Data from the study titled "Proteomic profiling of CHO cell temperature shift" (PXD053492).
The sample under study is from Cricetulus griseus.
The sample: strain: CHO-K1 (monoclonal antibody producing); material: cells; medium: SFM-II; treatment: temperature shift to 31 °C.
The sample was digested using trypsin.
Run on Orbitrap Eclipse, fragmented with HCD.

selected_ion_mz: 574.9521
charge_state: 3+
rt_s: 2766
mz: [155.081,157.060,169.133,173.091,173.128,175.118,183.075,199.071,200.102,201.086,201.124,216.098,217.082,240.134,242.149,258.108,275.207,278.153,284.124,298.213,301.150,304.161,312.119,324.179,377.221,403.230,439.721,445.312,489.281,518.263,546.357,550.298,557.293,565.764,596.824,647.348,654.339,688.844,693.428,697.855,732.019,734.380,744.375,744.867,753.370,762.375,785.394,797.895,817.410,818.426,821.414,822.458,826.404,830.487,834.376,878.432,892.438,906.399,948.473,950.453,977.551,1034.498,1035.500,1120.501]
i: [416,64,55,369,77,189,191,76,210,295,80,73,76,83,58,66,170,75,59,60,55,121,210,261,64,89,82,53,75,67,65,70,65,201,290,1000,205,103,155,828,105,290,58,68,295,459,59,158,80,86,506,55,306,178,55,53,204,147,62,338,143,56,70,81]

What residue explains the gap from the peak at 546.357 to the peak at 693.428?
The gap comes to 147.071. The residue that fits is phenylalanine (F), residue mass 147.068.

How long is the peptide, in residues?
Peptide length = 16 residues.

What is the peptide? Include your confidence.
{"AGAESDSQFHFTGIKK": "99%"}

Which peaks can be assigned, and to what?
| m/z | ion |
|---|---|
| 275.207 | y2 |
| 445.312 | y4 |
| 546.357 | y5 |
| 693.428 | y6 |
| 830.487 | y7 |
| 977.551 | y8 |
| 489.281 | y8++ |
| 596.824 | y10++ |
| 654.339 | y11++ |
| 697.855 | y12++ |
| 762.375 | y13++ |
| 797.895 | y14++ |
| 826.404 | y15++ |
| 200.102 | b3 |
| 688.844 | y12-H2O++ |
| 753.370 | y13-H2O++ |
| 258.108 | internal-GAE |

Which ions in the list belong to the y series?
y2, y4, y5, y6, y7, y8, y10, y11, y12, y13, y14 and y15.